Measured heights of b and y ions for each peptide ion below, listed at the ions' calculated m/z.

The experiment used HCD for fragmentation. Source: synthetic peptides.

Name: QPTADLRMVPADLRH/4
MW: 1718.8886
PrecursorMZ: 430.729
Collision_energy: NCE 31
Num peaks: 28
156.077 60 y1
156.593 1 y2^2
213.135 100 y3^2
226.119 1 b2
270.648 6 y4^2
306.167 1 y5^2
312.178 18 y2
354.693 64 y6^2
365.534 1 y9^3
403.229 55 y10^3
404.227 6 y7^2
425.262 56 y3
441.571 6 y11^3
465.250 6 y12^3
498.933 3 y13^3
506.766 3 b9^2
522.280 2 b14^3
531.284 2 y14^3
540.289 51 y4
547.798 2 y9^2
590.811 1 b11^2
604.340 12 y10^2
611.326 32 y5
661.854 14 y11^2
697.372 8 y12^2
704.866 1 b13^2
708.379 46 y6
747.896 2 y13^2

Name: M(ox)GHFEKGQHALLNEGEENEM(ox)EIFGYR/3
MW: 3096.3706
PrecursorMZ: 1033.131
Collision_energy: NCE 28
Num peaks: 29
175.119 11 y1
342.123 25 b3
395.204 27 y3
489.191 12 b4
534.738 22 b9^2
542.272 40 y4
570.256 70 b10^2
618.234 11 b5
626.798 100 b11^2
655.356 12 y5
683.340 73 b12^2
740.362 36 b13^2
784.399 13 y6
804.883 51 b14^2
833.394 14 b15^2
897.915 26 b16^2
931.409 24 b8
931.434 24 y7
962.436 21 b17^2
979.944 9 y16^2
1019.458 15 b18^2
1083.979 18 b19^2
1174.520 21 y9
1240.579 16 y21^2
1303.562 20 y10
1352.094 8 b23^2
1489.626 29 y12
1732.712 16 y14
1845.796 9 y15

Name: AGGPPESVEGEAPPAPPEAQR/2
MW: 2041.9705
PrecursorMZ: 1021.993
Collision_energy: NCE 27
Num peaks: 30
175.119 5 y1
283.140 4 b4
303.178 3 y2
374.215 5 y3
380.193 2 b5
509.235 9 b6
596.267 5 b7
600.310 5 y5
695.336 9 b8
697.363 74 y6
768.400 3 y7
824.378 8 b9
865.453 9 y8
881.400 2 b10
929.453 20 y18^2
957.963 4 y19^2
962.505 100 y9
1010.443 10 b11
1033.542 19 y10
1081.480 33 b12
1162.585 4 y11
1178.532 2 b13
1219.607 16 y12
1275.585 2 b14
1346.622 14 b15
1348.649 17 y13
1447.718 4 y14
1534.750 4 y15
1663.792 1 y16
1760.845 2 y17

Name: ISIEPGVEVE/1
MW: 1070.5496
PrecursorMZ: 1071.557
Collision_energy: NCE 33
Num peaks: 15
148.060 9 y1
201.123 22 b2
247.129 7 y2
314.207 5 b3
376.171 5 y3
443.250 9 b4
475.240 2 y4
532.261 1 y5
540.303 1 b5
597.324 3 b6
629.314 100 y6
696.393 5 b7
758.357 2 y7
825.435 3 b8
924.504 1 b9

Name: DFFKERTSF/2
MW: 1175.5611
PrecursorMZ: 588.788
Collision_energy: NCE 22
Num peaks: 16
166.086 10 y1
253.118 5 y2
263.103 36 b2
384.206 13 y6^2
410.171 14 b3
457.740 100 y7^2
462.732 10 b7^2
506.248 39 b8^2
510.267 18 y4
531.274 100 y8^2
639.310 54 y5
667.309 8 b5
767.405 50 y6
823.410 5 b6
914.473 35 y7
1011.489 5 b8

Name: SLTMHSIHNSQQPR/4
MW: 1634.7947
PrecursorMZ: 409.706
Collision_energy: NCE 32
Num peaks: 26
136.589 3 y2^2
175.119 61 y1
201.123 43 b2
272.172 100 y2
365.186 6 y6^2
400.230 43 y3
401.871 39 y10^3
433.715 57 y7^2
445.551 8 y11^3
454.226 4 b8^2
479.233 14 y12^3
490.257 7 y8^2
528.289 42 y4
533.773 33 y9^2
554.764 5 b10^2
570.270 10 b5
602.302 73 y10^2
615.321 72 y5
618.793 4 b11^2
667.823 11 y11^2
718.347 13 y12^2
729.364 89 y6
731.349 7 b13^2
866.423 50 y7
979.507 19 y8
1066.539 21 y9

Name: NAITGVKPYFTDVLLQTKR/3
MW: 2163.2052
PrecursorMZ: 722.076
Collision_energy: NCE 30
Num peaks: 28
175.119 20 y1
186.087 74 b2
299.171 69 b3
303.214 5 y2
323.206 9 y5^2
379.748 9 y6^2
400.219 15 b4
404.262 9 y3
429.282 5 y7^2
486.795 6 y8^2
532.320 25 y4
556.309 6 b6
645.404 45 y5
654.335 25 b12^2
684.404 15 b7
703.869 8 b13^2
740.912 18 y12^2
758.488 36 y6
804.959 21 y13^2
857.557 9 y7
883.004 28 y15^2
933.528 100 y16^2
972.584 16 y8
990.070 28 y17^2
1073.631 10 y9
1091.588 7 b10
1307.663 11 b12
1480.816 28 y12

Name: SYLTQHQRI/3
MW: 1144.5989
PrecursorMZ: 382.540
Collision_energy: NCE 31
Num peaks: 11
132.102 27 y1
251.103 30 b2
277.164 25 y4^2
288.203 19 y2
341.193 11 y5^2
391.717 44 y6^2
416.262 41 y3
448.259 16 y7^2
553.320 100 y4
681.379 59 y5
782.427 51 y6

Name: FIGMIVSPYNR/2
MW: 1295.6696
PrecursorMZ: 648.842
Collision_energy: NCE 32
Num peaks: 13
175.119 10 y1
261.160 19 b2
289.162 3 y2
318.181 48 b3
449.222 10 b4
549.278 25 y4
562.306 3 b5
636.310 52 y5
735.378 71 y6
848.462 42 y7
979.503 9 y8
1036.524 100 y9
1149.609 3 y10

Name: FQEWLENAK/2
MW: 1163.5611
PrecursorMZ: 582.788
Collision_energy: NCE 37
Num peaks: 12
147.113 33 y1
218.150 41 y2
276.134 100 b2
332.193 96 y3
380.703 2 y6^2
405.177 21 b3
461.235 85 y4
574.320 82 y5
591.256 3 b4
760.399 56 y6
889.441 55 y7
1017.500 2 y8

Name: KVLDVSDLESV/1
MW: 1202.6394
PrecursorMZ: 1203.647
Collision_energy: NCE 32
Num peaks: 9
228.171 8 b2
341.255 23 b3
456.282 59 b4
555.350 77 b5
642.382 34 b6
757.409 100 b7
870.493 73 b8
999.536 91 b9
1086.568 34 b10

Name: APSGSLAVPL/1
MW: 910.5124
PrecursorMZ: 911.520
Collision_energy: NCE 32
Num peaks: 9
169.097 5 b2
229.155 23 y2
256.129 4 b3
313.151 8 b4
328.223 4 y3
400.183 15 b5
513.267 96 b6
584.304 100 b7
683.372 42 b8

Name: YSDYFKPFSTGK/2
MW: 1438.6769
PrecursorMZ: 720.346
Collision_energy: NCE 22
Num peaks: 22
147.113 14 y1
204.134 19 y2
251.103 18 b2
305.182 15 y3
366.130 39 b3
392.214 11 y4
529.193 19 b4
537.785 42 y9^2
595.298 73 y10^2
636.335 100 y6
638.814 66 y11^2
676.261 30 b5
764.430 53 y7
804.356 16 b6
911.499 56 y8
1048.477 9 b8
1074.562 20 y9
1135.510 7 b9
1189.589 25 y10
1236.557 10 b10
1276.621 5 y11
1293.579 8 b11

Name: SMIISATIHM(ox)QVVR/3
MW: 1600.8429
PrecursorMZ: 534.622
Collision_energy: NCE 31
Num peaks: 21
175.119 11 y1
219.080 56 b2
274.187 4 y2
332.164 19 b3
373.256 4 y3
393.208 17 y6^2
449.750 8 y7^2
477.758 3 b9^2
500.274 15 y8^2
501.314 6 y4
535.792 22 y9^2
579.308 100 y10^2
635.850 93 y11^2
648.350 16 y5
692.392 50 y12^2
785.409 40 y6
898.493 9 y7
954.508 2 b9
999.540 7 y8
1070.578 4 y9
1157.609 13 y10